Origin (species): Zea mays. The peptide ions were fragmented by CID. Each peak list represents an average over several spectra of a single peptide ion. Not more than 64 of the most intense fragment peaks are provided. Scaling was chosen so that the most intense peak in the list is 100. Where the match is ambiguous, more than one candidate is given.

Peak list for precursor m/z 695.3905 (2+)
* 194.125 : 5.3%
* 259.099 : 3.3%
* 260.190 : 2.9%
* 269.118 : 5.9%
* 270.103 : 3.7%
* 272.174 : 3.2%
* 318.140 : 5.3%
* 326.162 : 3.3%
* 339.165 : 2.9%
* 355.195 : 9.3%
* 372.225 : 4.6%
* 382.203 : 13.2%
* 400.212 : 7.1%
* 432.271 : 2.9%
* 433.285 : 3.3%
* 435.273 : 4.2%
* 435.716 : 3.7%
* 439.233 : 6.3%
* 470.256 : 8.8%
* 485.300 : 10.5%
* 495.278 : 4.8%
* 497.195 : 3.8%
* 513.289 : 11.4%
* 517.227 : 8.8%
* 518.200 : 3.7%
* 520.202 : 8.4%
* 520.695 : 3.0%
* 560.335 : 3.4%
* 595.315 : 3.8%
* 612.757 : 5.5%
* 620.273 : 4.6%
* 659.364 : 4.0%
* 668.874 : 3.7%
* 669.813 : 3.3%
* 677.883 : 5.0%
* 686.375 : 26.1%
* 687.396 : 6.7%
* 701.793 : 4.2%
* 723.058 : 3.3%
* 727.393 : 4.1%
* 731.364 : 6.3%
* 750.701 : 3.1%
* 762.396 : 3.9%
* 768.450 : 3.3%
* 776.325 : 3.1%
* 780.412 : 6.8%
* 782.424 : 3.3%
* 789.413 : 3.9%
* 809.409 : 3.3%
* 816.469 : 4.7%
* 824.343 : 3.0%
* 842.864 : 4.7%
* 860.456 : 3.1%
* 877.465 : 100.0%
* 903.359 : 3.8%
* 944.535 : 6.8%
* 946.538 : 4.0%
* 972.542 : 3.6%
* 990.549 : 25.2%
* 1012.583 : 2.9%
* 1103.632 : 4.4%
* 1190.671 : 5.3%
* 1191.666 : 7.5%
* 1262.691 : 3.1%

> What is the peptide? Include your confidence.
{"QASLLPGYGAALTK": 0.99}

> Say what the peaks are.
877.465 -> y9, 686.375 -> p-H2O^2+, 990.549 -> y10, 382.203 -> b4-H2O, 513.289 -> b5, 485.300 -> y5-H2O, 517.227 -> int(PGYGAA), 1191.666 -> y12 iso1, 400.212 -> b4, 780.412 -> y8, 439.233 -> y9^2+, 269.118 -> b3-H2O, 1190.671 -> y12, 318.140 -> int(PGY), 495.278 -> b5-H2O, 1103.632 -> y11, 762.396 -> y8-H2O, 270.103 -> b3-NH3, 972.542 -> y10-H2O, 560.335 -> y6, 860.456 -> y9-NH3, 432.271 -> y4

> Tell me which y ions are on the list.
y4, y6, y8, y9, y10, y11 and y12.

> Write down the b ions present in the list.
b4 and b5.

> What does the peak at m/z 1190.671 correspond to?
For m/z 1190.671, the assignment is y12: the last 12 residues (SLLPGYGAALTK), charge 1+.